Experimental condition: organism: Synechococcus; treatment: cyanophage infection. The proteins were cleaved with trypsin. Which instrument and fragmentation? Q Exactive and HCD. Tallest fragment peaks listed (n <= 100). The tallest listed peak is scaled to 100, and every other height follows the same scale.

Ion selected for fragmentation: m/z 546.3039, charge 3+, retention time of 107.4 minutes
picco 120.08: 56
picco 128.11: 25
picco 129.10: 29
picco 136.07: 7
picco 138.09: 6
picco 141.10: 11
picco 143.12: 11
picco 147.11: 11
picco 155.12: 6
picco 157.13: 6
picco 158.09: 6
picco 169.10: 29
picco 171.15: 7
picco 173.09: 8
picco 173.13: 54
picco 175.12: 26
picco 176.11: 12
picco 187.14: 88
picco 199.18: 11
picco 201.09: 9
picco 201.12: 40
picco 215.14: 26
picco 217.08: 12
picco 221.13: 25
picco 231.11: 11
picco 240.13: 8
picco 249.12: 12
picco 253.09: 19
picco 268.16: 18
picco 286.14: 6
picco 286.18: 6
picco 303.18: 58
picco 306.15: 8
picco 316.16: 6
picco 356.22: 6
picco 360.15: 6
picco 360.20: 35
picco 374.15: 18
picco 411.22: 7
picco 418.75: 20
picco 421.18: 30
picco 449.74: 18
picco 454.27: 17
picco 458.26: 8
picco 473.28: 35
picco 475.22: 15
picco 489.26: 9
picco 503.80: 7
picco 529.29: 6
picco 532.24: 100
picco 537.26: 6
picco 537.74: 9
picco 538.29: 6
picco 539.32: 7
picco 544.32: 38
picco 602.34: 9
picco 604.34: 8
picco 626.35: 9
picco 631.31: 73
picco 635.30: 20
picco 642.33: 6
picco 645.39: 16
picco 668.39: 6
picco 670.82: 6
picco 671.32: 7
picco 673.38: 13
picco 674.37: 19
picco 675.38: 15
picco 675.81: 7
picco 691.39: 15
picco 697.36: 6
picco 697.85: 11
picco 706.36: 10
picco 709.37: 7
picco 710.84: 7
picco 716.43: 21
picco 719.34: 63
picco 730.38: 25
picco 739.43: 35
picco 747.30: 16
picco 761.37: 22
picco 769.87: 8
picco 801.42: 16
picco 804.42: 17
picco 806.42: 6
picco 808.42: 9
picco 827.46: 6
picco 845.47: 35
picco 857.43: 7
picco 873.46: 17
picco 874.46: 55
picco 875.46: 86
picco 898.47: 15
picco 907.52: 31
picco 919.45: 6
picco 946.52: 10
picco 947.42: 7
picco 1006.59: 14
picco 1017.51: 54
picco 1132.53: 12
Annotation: 175.12 (y1), 303.18 (y2), 475.22 (y4), 532.24 (y5), 631.31 (y6), 316.16 (y6++), 730.38 (y7), 801.42 (y8), 898.47 (y9), 449.74 (y9++), 201.12 (b2), 458.26 (b4), 668.39 (b6), 739.43 (b7), 418.75 (b8++), 907.52 (b9), 454.27 (b9++), 1006.59 (b10), 503.80 (b10++), 158.09 (y1-NH3), 538.29 (b5-NH3), 173.13 (a2), 240.13 (APA internal), 268.16 (PAV internal), 411.22 (EPLA internal)
Ranking:
- LSKEPLAPAVVGGDQR	0.99
Formula: C71H121N21O23 | Theoretical neutral mass: 1635.8944 Da | Intensity explained: 32% | Residues the ladder does not order: L1-S2, K3-E4, P5-L6, G13-D14
Probably co-isolated: FTEATGIQVK/2 at m/z 547.30, with 147.11 (y1), 249.12 (b2), 645.39 (y6), 716.43 (y7), 845.47 (y8), 946.52 (y9)